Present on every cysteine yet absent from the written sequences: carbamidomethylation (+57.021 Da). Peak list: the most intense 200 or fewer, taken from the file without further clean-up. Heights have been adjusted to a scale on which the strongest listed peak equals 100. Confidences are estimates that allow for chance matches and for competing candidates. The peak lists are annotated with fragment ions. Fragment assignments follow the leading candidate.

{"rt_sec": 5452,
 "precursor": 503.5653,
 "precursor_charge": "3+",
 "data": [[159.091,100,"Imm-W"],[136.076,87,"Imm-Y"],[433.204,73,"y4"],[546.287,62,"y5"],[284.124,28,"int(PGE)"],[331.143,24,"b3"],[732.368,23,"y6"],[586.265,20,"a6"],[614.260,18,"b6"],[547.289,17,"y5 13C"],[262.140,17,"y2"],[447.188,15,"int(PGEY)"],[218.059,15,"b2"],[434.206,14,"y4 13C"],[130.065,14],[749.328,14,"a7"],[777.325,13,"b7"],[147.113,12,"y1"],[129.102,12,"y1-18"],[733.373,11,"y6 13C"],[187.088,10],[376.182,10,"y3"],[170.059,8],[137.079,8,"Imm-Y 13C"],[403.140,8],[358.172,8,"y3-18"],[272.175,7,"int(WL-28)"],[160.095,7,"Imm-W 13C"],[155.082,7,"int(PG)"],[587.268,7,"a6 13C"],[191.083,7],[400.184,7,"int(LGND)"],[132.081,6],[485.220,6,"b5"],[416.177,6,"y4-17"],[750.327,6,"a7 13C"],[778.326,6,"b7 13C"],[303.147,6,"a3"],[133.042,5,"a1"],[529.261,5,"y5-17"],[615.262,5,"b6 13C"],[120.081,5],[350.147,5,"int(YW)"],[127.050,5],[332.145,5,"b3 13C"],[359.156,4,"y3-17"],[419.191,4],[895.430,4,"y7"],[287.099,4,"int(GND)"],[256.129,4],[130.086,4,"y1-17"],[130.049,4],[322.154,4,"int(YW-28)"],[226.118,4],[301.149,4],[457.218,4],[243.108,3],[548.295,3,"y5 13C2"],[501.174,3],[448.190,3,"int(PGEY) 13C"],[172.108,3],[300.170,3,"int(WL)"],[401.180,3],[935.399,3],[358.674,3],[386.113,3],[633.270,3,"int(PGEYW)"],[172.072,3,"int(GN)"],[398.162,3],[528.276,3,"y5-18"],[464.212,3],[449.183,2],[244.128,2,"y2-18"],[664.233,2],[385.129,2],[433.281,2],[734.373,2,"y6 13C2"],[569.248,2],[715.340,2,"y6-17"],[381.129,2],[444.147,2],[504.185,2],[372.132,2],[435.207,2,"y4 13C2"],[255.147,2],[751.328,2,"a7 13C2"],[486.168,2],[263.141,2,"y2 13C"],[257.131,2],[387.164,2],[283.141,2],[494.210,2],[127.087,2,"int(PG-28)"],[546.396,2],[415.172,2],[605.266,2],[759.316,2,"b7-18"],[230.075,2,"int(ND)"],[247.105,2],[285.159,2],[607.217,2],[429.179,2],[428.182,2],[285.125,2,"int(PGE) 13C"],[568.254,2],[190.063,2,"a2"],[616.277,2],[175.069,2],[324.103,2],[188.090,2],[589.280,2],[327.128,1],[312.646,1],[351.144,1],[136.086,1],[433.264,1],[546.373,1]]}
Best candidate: CGLPGEYWLGNDK - 99%
Modified residues: only the fixed ones; Formula: C67H97N17O21S; Monoisotopic mass: 1507.6766 Da; Precursor error: -1.7 ppm; Cleavages seen: 10 of 12; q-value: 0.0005; Protein match: Fibrinogen beta chain (FGB, P02675); Species: Homo sapiens; Stretches of unproven order: C1-G2, P4-G5

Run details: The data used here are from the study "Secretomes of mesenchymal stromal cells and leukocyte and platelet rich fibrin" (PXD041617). The origin of the sample is Homo sapiens. Proteins were proteolysed with trypsin. MS/MS on LTQ Orbitrap Elite, fragmentation by HCD.